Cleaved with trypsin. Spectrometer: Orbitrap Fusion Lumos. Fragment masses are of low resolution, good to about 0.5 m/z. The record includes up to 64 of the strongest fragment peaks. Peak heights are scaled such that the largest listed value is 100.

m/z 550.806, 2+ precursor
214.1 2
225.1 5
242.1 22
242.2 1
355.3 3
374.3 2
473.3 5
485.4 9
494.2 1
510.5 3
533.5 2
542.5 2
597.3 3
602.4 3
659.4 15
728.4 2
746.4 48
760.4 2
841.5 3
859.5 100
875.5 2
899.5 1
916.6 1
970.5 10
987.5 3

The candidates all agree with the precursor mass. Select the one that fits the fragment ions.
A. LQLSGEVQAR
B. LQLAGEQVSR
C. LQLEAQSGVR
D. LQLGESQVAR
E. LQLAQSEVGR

Selected: A, LQLSGEVQAR.

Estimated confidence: 99%
Fragment annotation:
y3 374.3
y4 473.3
y5 602.4
y6 659.4
y7 746.4
y8 859.5
y9 987.5
b2 242.1
b3 355.3
y7-H2O 728.4
y8-H2O 841.5
y9-NH3 970.5
y9-H2O++ 485.4
b2-NH3 225.1